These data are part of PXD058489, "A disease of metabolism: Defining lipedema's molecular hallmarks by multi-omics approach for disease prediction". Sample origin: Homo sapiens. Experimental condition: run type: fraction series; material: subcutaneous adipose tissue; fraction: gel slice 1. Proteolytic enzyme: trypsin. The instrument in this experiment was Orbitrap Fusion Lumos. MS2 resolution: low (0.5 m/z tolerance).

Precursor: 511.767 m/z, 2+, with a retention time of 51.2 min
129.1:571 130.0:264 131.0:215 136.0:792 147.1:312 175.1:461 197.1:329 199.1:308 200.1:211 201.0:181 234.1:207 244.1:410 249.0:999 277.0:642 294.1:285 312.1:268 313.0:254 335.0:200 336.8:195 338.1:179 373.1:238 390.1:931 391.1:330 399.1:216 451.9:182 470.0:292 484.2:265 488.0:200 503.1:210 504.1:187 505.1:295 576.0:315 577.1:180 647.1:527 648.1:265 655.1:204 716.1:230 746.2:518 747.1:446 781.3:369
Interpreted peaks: {"y1": 175.1, "y6": 746.2, "b2": 277.0, "a2": 249.0, "y3-H2O or b3-H2O": 373.1, "y3 or b3": 391.1}
Possible peptides:
1. EFNKLSER (confidence 95%)
Calculated monoisotopic mass: 1021.5193 Da
Bond coverage: 2 of 7
Source protein: Kinesin-like protein KIF15 (KIF15, Q9NS87)
Location: 831-838
Neutral mass: 1021.519 Da
Residues whose order the peaks leave open: E1-F2, N3-E7